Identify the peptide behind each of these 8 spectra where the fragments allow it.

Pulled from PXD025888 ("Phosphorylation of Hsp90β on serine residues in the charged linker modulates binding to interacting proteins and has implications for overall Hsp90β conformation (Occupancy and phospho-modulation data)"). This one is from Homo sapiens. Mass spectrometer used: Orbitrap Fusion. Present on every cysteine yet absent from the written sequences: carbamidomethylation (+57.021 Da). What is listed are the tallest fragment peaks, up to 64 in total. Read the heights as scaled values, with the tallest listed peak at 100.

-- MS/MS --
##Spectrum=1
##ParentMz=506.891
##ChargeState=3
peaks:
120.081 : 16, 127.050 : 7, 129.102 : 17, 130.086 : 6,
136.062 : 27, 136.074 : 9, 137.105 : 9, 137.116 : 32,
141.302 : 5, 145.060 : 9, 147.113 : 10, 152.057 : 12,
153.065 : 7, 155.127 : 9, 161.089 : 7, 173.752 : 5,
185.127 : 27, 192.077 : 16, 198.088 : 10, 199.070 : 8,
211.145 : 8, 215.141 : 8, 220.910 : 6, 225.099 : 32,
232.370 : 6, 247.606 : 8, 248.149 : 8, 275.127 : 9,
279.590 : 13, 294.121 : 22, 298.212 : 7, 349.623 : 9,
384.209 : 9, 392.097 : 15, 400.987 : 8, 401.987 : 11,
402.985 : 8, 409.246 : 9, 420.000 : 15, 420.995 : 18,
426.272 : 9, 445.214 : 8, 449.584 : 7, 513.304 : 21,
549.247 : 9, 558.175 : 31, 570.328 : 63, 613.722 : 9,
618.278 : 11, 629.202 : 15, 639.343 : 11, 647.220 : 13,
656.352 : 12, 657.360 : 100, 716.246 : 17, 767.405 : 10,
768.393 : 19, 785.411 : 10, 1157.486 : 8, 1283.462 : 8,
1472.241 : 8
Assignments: 657.36 = y6+, 570.33 = y5+, 225.10 = b2+, 558.18 = b5-H2O+, 185.13 = y1+, 294.12 = b3-H3PO4+, 513.30 = y4+, 768.39 = y7-NH3+, 716.25 = b7-H2O+, 392.10 = b3+, 629.20 = b6-H2O+, 279.59 = b5-H2O++, 647.22 = b6+, 639.34 = y6-H2O+, 767.41 = y7-H2O+, 785.41 = y7+, 549.25 = b6-H3PO4+, 384.21 = y7-H2O++, 145.06 = int SG, 275.13 = b6-H3PO4++, 409.25 = y3-NH3+, 426.27 = y3+, 248.15 = y4-H2O++, 298.21 = y2+, 127.05 = int SG-H2O
ID: SHS(ph)PSASQSGSQLR(+10)
Match probability: 98%
Other contenders: none in contention
Modifications: phosphorylation on S3 and a heavy SILAC label on R14; Organism: Homo sapiens

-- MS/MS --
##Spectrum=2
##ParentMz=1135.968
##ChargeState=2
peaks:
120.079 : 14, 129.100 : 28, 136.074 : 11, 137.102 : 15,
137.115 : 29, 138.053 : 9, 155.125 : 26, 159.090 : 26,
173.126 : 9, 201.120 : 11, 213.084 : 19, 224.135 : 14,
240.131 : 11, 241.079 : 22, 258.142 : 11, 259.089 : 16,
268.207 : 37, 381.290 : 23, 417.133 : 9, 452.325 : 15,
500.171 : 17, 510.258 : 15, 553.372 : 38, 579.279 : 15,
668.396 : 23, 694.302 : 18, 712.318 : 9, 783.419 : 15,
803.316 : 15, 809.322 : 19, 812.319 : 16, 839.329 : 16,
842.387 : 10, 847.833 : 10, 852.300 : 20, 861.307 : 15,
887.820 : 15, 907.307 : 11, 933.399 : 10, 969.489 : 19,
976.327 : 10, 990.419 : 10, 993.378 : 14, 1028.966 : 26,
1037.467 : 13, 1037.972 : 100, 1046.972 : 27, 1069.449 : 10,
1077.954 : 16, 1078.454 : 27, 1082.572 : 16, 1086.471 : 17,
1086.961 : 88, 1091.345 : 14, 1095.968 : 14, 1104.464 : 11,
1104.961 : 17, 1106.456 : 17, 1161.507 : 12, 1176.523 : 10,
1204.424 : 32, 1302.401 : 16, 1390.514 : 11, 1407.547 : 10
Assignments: 1086.96 = parent-H3PO4++, 553.37 = y5+, 268.21 = y2+, 1204.42 = b11-H3PO4+, 137.12 = y1-H2O+, 155.13 = y1+, 159.09 = W immonium, 381.29 = y3+, 668.40 = y6+, 809.32 = b8-H3PO4+, 969.49 = y8+, 694.30 = b7-H3PO4+, 1302.40 = b11+, 1082.57 = y9+, 452.33 = y4+, 861.31 = b15-H3PO4++, 783.42 = y7+, 510.26 = b5+, 579.28 = b6-H3PO4+, 1091.35 = b10-H3PO4+, 224.14 = b2+, 907.31 = b8+, 1390.51 = b12-H3PO4+, 976.33 = b9-H3PO4+, 417.13 = int WDD
ID: R(+10)GTGQS(ph)DDS(ph)DIWDDTALIK(+8)
Match probability: 98%
Other contenders: none in contention
Modifications: a heavy SILAC label on R1, phosphorylation on S6, phosphorylation on S9 and a heavy SILAC label on K19; Organism: Homo sapiens

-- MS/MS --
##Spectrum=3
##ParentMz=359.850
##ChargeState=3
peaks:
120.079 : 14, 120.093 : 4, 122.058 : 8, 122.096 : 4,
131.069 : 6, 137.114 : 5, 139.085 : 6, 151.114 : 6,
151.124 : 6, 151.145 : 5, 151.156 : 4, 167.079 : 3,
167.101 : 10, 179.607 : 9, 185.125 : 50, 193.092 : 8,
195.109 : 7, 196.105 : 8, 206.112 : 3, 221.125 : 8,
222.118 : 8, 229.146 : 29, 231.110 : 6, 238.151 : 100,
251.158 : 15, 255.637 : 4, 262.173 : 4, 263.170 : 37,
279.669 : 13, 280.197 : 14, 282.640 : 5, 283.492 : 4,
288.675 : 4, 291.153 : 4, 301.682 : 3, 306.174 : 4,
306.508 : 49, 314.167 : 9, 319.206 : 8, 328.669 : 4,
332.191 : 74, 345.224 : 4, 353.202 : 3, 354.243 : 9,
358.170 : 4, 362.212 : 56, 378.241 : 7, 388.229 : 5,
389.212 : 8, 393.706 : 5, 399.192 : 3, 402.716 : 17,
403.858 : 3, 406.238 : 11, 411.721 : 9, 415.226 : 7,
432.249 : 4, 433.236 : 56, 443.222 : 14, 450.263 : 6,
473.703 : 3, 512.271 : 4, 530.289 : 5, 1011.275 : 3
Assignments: 332.19 = y2+, 433.24 = y3+, 185.13 = y1+, 263.17 = b2-NH3+, 280.20 = b2+, 120.08 = F immonium, 415.23 = y3-H2O+, 450.26 = b4-H3PO4+, 530.29 = y4+, 512.27 = y4-H2O+
ID: IR(+10)TS(ph)PTFR(+10)
Match probability: 85%
Other contenders: IR(+10)T(ph)SPTFR(+10), 15%
Modifications: a heavy SILAC label on R2, phosphorylation on S4 and a heavy SILAC label on R8; Organism: Homo sapiens

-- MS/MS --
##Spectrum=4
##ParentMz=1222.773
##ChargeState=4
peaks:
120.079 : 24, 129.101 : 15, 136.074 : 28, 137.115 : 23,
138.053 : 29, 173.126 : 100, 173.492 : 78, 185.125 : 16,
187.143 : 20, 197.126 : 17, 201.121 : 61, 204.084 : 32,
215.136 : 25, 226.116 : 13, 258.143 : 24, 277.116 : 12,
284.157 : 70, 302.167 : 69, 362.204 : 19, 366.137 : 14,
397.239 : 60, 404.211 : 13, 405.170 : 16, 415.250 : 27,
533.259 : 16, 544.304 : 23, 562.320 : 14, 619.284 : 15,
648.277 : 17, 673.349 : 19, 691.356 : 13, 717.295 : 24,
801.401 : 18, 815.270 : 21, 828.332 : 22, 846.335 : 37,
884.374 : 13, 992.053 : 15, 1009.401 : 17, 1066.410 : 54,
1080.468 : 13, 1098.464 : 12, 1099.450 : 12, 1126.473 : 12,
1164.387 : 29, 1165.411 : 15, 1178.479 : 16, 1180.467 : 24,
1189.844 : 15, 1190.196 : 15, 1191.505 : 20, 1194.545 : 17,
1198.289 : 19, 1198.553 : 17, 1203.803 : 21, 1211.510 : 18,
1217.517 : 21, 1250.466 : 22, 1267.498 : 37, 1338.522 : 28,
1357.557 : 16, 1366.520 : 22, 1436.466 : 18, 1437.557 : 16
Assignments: -
ID: none found

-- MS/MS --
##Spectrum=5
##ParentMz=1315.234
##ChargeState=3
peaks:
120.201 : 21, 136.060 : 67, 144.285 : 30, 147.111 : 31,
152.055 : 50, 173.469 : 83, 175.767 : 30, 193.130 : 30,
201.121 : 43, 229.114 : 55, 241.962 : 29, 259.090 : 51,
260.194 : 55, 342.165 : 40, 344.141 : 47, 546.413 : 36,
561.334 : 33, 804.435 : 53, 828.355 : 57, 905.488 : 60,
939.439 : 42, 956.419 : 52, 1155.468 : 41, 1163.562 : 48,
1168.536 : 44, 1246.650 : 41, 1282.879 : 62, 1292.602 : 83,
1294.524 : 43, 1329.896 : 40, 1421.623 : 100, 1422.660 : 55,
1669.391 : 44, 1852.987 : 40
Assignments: -
ID: unknown

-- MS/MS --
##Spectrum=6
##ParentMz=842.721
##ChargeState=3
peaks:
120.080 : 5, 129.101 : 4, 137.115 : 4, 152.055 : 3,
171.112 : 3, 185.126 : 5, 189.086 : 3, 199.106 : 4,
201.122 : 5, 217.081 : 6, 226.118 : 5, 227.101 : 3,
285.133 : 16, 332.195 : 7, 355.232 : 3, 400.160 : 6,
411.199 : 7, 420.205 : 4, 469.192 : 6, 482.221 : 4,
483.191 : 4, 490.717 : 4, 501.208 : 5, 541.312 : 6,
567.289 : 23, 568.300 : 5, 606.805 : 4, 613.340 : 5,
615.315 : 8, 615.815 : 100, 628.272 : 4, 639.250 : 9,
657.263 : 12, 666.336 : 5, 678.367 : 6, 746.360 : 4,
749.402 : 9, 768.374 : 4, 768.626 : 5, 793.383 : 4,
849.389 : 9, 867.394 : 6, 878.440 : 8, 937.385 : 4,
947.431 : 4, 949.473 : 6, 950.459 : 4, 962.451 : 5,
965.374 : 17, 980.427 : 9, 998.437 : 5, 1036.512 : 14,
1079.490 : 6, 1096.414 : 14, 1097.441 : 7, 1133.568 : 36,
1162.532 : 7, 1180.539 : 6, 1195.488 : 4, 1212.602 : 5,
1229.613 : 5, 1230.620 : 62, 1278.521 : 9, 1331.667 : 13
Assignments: 615.82 = y11++, 1230.62 = y11+, 1133.57 = y10+, 567.29 = y10++, 965.37 = b8+, 285.13 = b2+, 1096.41 = b9+, 1036.51 = y9+, 1331.67 = y12+, 657.26 = b6-H3PO4+, 749.40 = y6+, 1278.52 = b11-H2O+, 878.44 = y7+, 678.37 = y5+, 867.39 = b8-H3PO4+, 217.08 = int DT, 400.16 = b3+, 949.47 = y8+, 541.31 = y4+, 185.13 = y1+, 666.34 = y12++, 501.21 = b4+, 998.44 = b9-H3PO4+, 120.08 = F immonium, 201.12 = int VT, 1212.60 = y11-H2O+, 1195.49 = b10+, 483.19 = b8++, 606.81 = y11-H2O++, 937.39 = a8+, 199.11 = int TP, 482.22 = int PPSAE, 171.11 = int AV, 355.23 = y3+, 189.09 = int TS
ID: FHDTSS(ph)PLMVTPPSAEAHWAVR(+10)
Match probability: 70%
Other contenders: FHDTS(ph)SPLMVTPPSAEAHWAVR(+10), 25%
Organism: Homo sapiens

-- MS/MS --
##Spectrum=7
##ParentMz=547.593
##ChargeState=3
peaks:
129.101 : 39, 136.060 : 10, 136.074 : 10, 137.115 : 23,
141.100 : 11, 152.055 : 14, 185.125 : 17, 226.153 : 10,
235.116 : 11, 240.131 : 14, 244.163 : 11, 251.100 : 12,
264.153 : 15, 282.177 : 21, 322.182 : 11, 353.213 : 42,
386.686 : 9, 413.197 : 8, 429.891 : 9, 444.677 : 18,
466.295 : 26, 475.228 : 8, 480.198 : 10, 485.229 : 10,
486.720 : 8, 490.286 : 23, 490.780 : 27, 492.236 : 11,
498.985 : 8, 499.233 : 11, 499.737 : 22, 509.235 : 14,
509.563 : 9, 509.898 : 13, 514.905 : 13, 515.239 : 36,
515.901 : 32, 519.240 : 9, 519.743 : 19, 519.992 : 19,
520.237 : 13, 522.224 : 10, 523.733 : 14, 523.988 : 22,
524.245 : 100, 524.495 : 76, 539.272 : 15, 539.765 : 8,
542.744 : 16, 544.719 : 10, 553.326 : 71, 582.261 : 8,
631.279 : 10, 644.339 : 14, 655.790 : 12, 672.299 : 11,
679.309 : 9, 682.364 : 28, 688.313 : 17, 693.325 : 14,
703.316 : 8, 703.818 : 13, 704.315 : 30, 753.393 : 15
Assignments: 553.33 = y5+, 353.21 = y3+, 682.36 = y6+, 466.30 = y4+, 282.18 = y2+, 444.68 = b7++, 185.13 = y1+, 542.74 = y10++, 753.39 = y7+, 703.82 = y13-H3PO4++, 499.23 = y9++, 480.20 = b8++, 544.72 = b9++
ID: K(+8)R(+10)SS(ph)SEDAESLAPR(+10)
Match probability: 35%
Other contenders: K(+8)R(+10)SSS(ph)EDAESLAPR(+10), 30%; K(+8)R(+10)S(ph)SSEDAESLAPR(+10), 30%
Organism: Homo sapiens

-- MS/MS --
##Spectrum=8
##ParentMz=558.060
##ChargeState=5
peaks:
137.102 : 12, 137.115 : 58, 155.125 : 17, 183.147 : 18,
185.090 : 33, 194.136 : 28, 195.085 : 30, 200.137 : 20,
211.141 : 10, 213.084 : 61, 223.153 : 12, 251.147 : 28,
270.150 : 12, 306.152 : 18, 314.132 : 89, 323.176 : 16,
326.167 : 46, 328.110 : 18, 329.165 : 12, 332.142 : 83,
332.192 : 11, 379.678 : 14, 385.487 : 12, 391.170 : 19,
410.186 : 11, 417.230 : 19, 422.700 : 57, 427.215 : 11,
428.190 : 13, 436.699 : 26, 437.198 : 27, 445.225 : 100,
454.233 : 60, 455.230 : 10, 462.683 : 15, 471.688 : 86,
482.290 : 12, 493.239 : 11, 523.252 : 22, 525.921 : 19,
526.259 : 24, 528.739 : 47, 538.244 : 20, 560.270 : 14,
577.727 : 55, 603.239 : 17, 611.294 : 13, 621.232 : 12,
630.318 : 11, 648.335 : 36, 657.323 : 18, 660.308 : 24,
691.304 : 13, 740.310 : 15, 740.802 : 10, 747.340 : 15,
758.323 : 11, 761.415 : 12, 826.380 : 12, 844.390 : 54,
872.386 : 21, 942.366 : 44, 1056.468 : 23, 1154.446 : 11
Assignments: 445.23 = b4+, 314.13 = b3-H2O+, 471.69 = y8++, 332.14 = b3+, 213.08 = int DP, 454.23 = y4+, 137.12 = y1-H2O+, 422.70 = y8-H3PO4++, 577.73 = y10++, 844.39 = y8-H3PO4+, 528.74 = y10-H3PO4++, 326.17 = int PLD, 942.37 = y8+, 185.09 = int PS, 195.09 = b2+, 194.14 = int GK(+8), 251.15 = int HL, 437.20 = b8++ iso1, 436.70 = b8++, 660.31 = y6-H3PO4+, 1056.47 = y10-H3PO4+, 523.25 = y5-H3PO4+, 872.39 = b8+, 538.24 = int PLDPD, 417.23 = a4+, 306.15 = b6-H2O++, 328.11 = int DPD, 183.15 = int LP-CO, 155.13 = y1+, 323.18 = int GK(+8)E, 747.34 = y7-H3PO4+, 740.31 = y13++, 462.68 = y8-H2O++, 379.68 = b7++, 611.29 = b6-H2O+, 428.19 = b8-NH3++, 329.17 = b9+++, 223.15 = int HL-CO, 621.23 = y5+, 385.49 = y10+++, 270.15 = y2+, 427.22 = b4-H2O+, 1154.45 = y10+, 493.24 = b9++, 211.14 = int LP, 740.80 = y13++ iso1, 455.23 = y4+ iso1
ID: GHHLPSENLGK(+8)EPLDPDPSHS(ph)PSDK(+8)
Match probability: 98%
Other contenders: none in contention
Modifications: a heavy SILAC label on K11, phosphorylation on S21 and a heavy SILAC label on K25; Organism: Homo sapiens